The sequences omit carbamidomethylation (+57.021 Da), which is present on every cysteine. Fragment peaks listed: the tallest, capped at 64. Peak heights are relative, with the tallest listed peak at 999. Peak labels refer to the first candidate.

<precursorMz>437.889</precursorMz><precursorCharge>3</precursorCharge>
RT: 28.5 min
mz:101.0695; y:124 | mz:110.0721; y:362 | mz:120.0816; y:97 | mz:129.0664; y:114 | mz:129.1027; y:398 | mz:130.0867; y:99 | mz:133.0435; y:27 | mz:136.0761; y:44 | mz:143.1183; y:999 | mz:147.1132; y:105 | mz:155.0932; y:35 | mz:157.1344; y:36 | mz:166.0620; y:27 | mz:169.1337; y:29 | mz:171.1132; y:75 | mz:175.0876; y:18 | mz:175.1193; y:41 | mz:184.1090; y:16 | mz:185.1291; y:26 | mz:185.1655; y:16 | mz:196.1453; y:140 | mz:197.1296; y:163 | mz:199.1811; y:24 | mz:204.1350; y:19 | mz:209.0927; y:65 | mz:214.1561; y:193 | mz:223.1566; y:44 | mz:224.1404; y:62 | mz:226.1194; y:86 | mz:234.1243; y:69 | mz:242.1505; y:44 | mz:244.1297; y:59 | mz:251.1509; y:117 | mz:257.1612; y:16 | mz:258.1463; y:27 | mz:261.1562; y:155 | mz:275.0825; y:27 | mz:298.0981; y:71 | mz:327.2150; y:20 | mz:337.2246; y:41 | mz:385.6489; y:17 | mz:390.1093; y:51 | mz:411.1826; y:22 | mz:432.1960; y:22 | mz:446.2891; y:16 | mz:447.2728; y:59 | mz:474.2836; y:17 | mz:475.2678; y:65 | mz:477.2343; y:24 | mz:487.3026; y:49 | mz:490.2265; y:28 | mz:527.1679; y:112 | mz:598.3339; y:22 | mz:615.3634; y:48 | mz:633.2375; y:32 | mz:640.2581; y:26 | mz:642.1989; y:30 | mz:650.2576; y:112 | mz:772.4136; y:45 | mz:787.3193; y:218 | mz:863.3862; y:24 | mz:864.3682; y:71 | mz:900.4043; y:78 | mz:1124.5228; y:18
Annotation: 147.1132 = y(1) +K | 261.1562 = y(2) +N | 490.2265 = y(4) +ND | 650.2576 = y(5) +C | 787.3193 = y(6) +H | 900.4043 = y(7) +L | 171.1132 = b(2) +GI | 129.1027 = y(1)-H2O | 130.0867 = y(1)-NH3 | 244.1297 = y(2)-NH3 | 633.2375 = y(5)-NH3 | 385.6489 = y(6)-NH3^2 | 1124.5228 = y(9)-NH3 | 143.1183 = a(2) | 214.1561 = internal IQ-CO | 223.1566 = internal LH-CO | 242.1505 = internal IQ | 251.1509 = internal LH | 275.0825 = internal CN | 298.0981 = internal HC | 390.1093 = internal CND | 411.1826 = internal LHC | 527.1679 = internal HCND | 110.0721 = imm. H | 133.0435 = imm. C(cam)
Proposed peptide: GIQILHCNDNK [0.99]
PTMs: only the fixed ones
Elemental formula: C54H90N18O18S
Monoisotopic mass: 1310.6401 Da
Intensity explained: 65%
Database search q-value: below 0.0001
Order taken from the database: G1-I2, Q3-I4, N8-D9

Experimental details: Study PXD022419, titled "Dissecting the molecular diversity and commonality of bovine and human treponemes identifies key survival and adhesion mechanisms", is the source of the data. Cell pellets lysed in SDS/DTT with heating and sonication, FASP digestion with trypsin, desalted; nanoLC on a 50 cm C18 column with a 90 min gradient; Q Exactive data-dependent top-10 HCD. The peptides result from digestion with trypsin. Analysis was carried out on Q Exactive.